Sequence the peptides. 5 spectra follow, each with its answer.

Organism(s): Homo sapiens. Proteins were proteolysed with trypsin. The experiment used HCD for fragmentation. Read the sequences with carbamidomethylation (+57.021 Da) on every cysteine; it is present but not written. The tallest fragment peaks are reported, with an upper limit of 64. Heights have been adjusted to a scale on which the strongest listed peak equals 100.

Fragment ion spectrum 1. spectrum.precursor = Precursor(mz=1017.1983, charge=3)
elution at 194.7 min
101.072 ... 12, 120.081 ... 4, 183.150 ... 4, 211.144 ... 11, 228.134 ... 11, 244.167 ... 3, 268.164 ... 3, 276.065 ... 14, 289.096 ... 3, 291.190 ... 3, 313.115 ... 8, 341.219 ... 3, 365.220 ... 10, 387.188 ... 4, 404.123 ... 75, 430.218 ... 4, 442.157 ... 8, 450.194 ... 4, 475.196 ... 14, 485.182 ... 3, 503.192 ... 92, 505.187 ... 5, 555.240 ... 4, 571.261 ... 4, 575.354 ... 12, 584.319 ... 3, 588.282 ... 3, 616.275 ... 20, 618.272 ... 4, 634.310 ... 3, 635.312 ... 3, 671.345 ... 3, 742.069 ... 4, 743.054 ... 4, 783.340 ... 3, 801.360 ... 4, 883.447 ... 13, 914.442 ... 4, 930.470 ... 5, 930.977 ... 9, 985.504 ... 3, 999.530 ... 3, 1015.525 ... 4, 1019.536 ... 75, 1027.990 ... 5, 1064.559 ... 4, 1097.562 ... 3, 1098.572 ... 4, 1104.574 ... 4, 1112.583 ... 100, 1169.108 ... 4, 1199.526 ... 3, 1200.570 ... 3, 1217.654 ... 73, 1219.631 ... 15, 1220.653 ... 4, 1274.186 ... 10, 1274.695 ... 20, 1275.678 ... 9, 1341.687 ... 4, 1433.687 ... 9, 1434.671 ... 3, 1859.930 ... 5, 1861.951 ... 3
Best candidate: DCQVIPLPPGLPLTHAQDLTPAMSPAGPR 0.90
Protein's organism: Homo sapiens
Peak annotations:
101.072 ... 12 [immonium Q], 120.081 ... 4 [?], 183.150 ... 4 [internal IP-CO], 211.144 ... 11 [internal IP], 228.134 ... 11 [internal QV], 244.167 ... 3 [?], 268.164 ... 3 [internal PGL], 276.065 ... 14 [b(2)], 289.096 ... 3 [internal CQ], 291.190 ... 3 [?], 313.115 ... 8 [?], 341.219 ... 3 [internal QVI], 365.220 ... 10 [internal LPPG], 387.188 ... 4 [?], 404.123 ... 75 [b(3)], 430.218 ... 4 [?], 442.157 ... 8 [?], 450.194 ... 4 [?], 475.196 ... 14 [a(4)], 485.182 ... 3 [b(4)-H2O], 503.192 ... 92 [b(4)], 505.187 ... 5 [?], 555.240 ... 4 [?], 571.261 ... 4 [?], 575.354 ... 12 [internal PLPPGL], 584.319 ... 3 [y(6)], 588.282 ... 3 [a(5)], 616.275 ... 20 [b(5)], 618.272 ... 4 [?], 634.310 ... 3 [?], 635.312 ... 3 [?], 671.345 ... 3 [?], 742.069 ... 4 [?], 743.054 ... 4 [?], 783.340 ... 3 [?], 801.360 ... 4 [?], 883.447 ... 13 [y(9)], 914.442 ... 4 [?], 930.470 ... 5 [y(18)^2], 930.977 ... 9 [y(18)^2 isotope], 985.504 ... 3 [?], 999.530 ... 3 [?], 1015.525 ... 4 [y(20)^2], 1019.536 ... 75 [?], 1027.990 ... 5 [?], 1064.559 ... 4 [?], 1097.562 ... 3 [y(11)], 1098.572 ... 4 [y(11) isotope], 1104.574 ... 4 [?], 1112.583 ... 100 [y(22)^2], 1169.108 ... 4 [y(23)^2], 1199.526 ... 3 [?], 1200.570 ... 3 [?], 1217.654 ... 73 [y(24)^2], 1219.631 ... 15 [?], 1220.653 ... 4 [?], 1274.186 ... 10 [y(25)^2], 1274.695 ... 20 [y(25)^2 isotope], 1275.678 ... 9 [?], 1341.687 ... 4 [?], 1433.687 ... 9 [?], 1434.671 ... 3 [?], 1859.930 ... 5 [y(18)], 1861.951 ... 3 [?]

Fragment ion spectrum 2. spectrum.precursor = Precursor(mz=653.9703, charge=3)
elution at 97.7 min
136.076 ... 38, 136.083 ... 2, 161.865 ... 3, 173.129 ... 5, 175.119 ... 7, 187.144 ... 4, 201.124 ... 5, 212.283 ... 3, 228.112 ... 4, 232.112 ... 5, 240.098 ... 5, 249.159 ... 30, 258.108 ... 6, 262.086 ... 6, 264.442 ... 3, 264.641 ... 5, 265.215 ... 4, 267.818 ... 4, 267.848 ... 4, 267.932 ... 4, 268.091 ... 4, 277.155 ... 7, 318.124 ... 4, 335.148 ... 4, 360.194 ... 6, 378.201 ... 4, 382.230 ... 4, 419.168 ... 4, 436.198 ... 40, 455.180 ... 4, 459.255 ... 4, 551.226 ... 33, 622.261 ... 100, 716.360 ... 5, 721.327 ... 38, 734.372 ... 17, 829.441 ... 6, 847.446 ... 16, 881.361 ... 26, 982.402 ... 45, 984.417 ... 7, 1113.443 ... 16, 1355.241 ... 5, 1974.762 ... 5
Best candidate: YLTVEQIMTCVADTCR 0.99
Protein's organism: Homo sapiens
Peak annotations:
136.076 ... 38 [immonium Y], 136.083 ... 2 [?], 161.865 ... 3 [?], 173.129 ... 5 [internal TV-CO], 175.119 ... 7 [y(1)], 187.144 ... 4 [?], 201.124 ... 5 [internal TV], 212.283 ... 3 [?], 228.112 ... 4 [?], 232.112 ... 5 [?], 240.098 ... 5 [internal EQ-H2O], 249.159 ... 30 [a(2)], 258.108 ... 6 [internal EQ], 262.086 ... 6 [internal TC], 264.442 ... 3 [?], 264.641 ... 5 [?], 265.215 ... 4 [?], 267.818 ... 4 [?], 267.848 ... 4 [?], 267.932 ... 4 [?], 268.091 ... 4 [?], 277.155 ... 7 [b(2)], 318.124 ... 4 [y(2)-NH3], 335.148 ... 4 [y(2)], 360.194 ... 6 [b(3)-H2O], 378.201 ... 4 [b(3)], 382.230 ... 4 [?], 419.168 ... 4 [y(3)-NH3], 436.198 ... 40 [y(3)], 455.180 ... 4 [?], 459.255 ... 4 [b(4)-H2O], 551.226 ... 33 [y(4)], 622.261 ... 100 [y(5)], 716.360 ... 5 [b(6)-H2O], 721.327 ... 38 [y(6)], 734.372 ... 17 [b(6)], 829.441 ... 6 [b(7)-H2O], 847.446 ... 16 [b(7)], 881.361 ... 26 [y(7)], 982.402 ... 45 [y(8)], 984.417 ... 7 [?], 1113.443 ... 16 [y(9)], 1355.241 ... 5 [?], 1974.762 ... 5 [?]

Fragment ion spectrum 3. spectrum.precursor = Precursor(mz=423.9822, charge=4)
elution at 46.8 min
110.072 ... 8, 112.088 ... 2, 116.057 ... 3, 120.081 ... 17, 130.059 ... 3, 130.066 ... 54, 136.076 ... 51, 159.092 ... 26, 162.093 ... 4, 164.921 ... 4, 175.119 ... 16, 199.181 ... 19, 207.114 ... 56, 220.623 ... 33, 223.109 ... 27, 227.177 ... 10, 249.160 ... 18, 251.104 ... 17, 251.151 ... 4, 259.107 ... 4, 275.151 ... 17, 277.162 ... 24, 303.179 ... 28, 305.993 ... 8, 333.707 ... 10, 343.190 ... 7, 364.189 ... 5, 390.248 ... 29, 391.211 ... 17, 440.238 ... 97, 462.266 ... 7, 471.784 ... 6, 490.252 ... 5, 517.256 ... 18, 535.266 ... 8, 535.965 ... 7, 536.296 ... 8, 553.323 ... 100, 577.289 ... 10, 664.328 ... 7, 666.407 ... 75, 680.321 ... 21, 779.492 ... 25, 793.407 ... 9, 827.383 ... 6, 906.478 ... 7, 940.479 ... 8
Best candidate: SFRWSSYLLIHQR 0.99
Protein's organism: Homo sapiens
Peak annotations:
110.072 ... 8 [immonium H], 112.088 ... 2 [immonium R-NH3], 116.057 ... 3 [?], 120.081 ... 17 [immonium F], 130.059 ... 3 [?], 130.066 ... 54 [?], 136.076 ... 51 [immonium Y], 159.092 ... 26 [immonium W], 162.093 ... 4 [?], 164.921 ... 4 [?], 175.119 ... 16 [y(1)], 199.181 ... 19 [internal LL-CO], 207.114 ... 56 [a(2)], 220.623 ... 33 [y(3)^2], 223.109 ... 27 [internal SY-CO], 227.177 ... 10 [internal LL], 249.160 ... 18 [?], 251.104 ... 17 [internal SY], 251.151 ... 4 [internal IH], 259.107 ... 4 [?], 275.151 ... 17 [?], 277.162 ... 24 [y(4)^2], 303.179 ... 28 [y(2)], 305.993 ... 8 [?], 333.707 ... 10 [y(5)^2], 343.190 ... 7 [internal RW], 364.189 ... 5 [internal SYL], 390.248 ... 29 [y(6)^2], 391.211 ... 17 [b(3)], 440.238 ... 97 [y(3)], 462.266 ... 7 [?], 471.784 ... 6 [y(7)^2], 490.252 ... 5 [?], 517.256 ... 18 [internal RWSS], 535.266 ... 8 [?], 535.965 ... 7 [y(12)^3], 536.296 ... 8 [y(4)-NH3], 553.323 ... 100 [y(4)], 577.289 ... 10 [b(4)], 664.328 ... 7 [b(5)], 666.407 ... 75 [y(5)], 680.321 ... 21 [?], 779.492 ... 25 [y(6)], 793.407 ... 9 [?], 827.383 ... 6 [?], 906.478 ... 7 [?], 940.479 ... 8 [?]

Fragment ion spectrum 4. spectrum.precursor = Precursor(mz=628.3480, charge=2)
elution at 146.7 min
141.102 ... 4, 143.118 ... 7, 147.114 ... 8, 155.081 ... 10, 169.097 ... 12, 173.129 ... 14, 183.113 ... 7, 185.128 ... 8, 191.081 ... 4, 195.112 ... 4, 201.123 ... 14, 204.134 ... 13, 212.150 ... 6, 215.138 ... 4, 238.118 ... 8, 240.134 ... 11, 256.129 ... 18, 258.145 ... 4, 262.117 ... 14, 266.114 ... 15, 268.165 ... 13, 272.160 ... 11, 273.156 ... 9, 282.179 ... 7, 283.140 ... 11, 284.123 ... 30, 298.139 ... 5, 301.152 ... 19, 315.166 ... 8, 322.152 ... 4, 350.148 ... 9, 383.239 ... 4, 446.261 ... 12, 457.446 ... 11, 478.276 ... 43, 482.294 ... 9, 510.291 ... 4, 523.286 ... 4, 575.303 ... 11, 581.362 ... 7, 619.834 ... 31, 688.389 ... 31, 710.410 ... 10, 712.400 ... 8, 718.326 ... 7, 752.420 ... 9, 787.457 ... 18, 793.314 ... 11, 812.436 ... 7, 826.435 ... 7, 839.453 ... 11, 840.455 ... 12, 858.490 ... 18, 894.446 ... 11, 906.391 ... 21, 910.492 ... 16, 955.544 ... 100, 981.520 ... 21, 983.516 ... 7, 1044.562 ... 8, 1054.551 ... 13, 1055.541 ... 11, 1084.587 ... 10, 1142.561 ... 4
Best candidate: [+43.0058]-KEPAVLELEGK 0.99
Protein's organism: Homo sapiens
Peak annotations:
141.102 ... 4 [internal PA-CO], 143.118 ... 7 [?], 147.114 ... 8 [y(1)], 155.081 ... 10 [?], 169.097 ... 12 [internal PA], 173.129 ... 14 [?], 183.113 ... 7 [?], 185.128 ... 8 [?], 191.081 ... 4 [?], 195.112 ... 4 [?], 201.123 ... 14 [?], 204.134 ... 13 [y(2)], 212.150 ... 6 [?], 215.138 ... 4 [?], 238.118 ... 8 [?], 240.134 ... 11 [?], 256.129 ... 18 [?], 258.145 ... 4 [?], 262.117 ... 14 [?], 266.114 ... 15 [?], 268.165 ... 13 [internal PAV], 272.160 ... 11 [?], 273.156 ... 9 [a(2)], 282.179 ... 7 [?], 283.140 ... 11 [b(2)-H2O], 284.123 ... 30 [b(2)-NH3], 298.139 ... 5 [internal EPA], 301.152 ... 19 [b(2)], 315.166 ... 8 [y(3)-H2O], 322.152 ... 4 [?], 350.148 ... 9 [?], 383.239 ... 4 [?], 446.261 ... 12 [y(4)], 457.446 ... 11 [?], 478.276 ... 43 [y(9)^2], 482.294 ... 9 [?], 510.291 ... 4 [internal PAVLE], 523.286 ... 4 [?], 575.303 ... 11 [y(5)], 581.362 ... 7 [?], 619.834 ... 31 [precursor-NH3^2], 688.389 ... 31 [y(6)], 710.410 ... 10 [?], 712.400 ... 8 [?], 718.326 ... 7 [?], 752.420 ... 9 [?], 787.457 ... 18 [y(7)], 793.314 ... 11 [?], 812.436 ... 7 [?], 826.435 ... 7 [?], 839.453 ... 11 [?], 840.455 ... 12 [?], 858.490 ... 18 [y(8)], 894.446 ... 11 [?], 906.391 ... 21 [?], 910.492 ... 16 [?], 955.544 ... 100 [y(9)], 981.520 ... 21 [?], 983.516 ... 7 [?], 1044.562 ... 8 [?], 1054.551 ... 13 [?], 1055.541 ... 11 [?], 1084.587 ... 10 [y(10)], 1142.561 ... 4 [?]

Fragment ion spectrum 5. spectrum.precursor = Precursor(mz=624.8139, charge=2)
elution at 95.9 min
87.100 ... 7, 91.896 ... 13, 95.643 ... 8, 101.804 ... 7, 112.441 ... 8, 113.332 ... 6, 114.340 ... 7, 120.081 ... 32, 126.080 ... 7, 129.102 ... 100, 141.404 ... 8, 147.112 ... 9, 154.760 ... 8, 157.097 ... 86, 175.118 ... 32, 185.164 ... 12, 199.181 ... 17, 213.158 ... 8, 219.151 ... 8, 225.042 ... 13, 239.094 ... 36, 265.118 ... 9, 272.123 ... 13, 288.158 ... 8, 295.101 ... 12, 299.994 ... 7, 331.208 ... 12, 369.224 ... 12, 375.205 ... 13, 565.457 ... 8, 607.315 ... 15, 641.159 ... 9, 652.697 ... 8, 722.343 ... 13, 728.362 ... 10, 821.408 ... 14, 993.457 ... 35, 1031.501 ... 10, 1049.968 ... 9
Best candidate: [+43.0058]-LVGDVDFEGVR 0.99
Protein's organism: Homo sapiens
Peak annotations:
87.100 ... 7 [?], 91.896 ... 13 [?], 95.643 ... 8 [?], 101.804 ... 7 [?], 112.441 ... 8 [?], 113.332 ... 6 [?], 114.340 ... 7 [?], 120.081 ... 32 [immonium F], 126.080 ... 7 [?], 129.102 ... 100 [a(1)], 141.404 ... 8 [?], 147.112 ... 9 [?], 154.760 ... 8 [?], 157.097 ... 86 [b(1)], 175.118 ... 32 [y(1)], 185.164 ... 12 [?], 199.181 ... 17 [?], 213.158 ... 8 [?], 219.151 ... 8 [?], 225.042 ... 13 [?], 239.094 ... 36 [?], 265.118 ... 9 [?], 272.123 ... 13 [internal VGD], 288.158 ... 8 [?], 295.101 ... 12 [?], 299.994 ... 7 [?], 331.208 ... 12 [y(3)], 369.224 ... 12 [?], 375.205 ... 13 [?], 565.457 ... 8 [?], 607.315 ... 15 [y(5)], 641.159 ... 9 [?], 652.697 ... 8 [?], 722.343 ... 13 [y(6)], 728.362 ... 10 [?], 821.408 ... 14 [y(7)], 993.457 ... 35 [y(9)], 1031.501 ... 10 [?], 1049.968 ... 9 [?]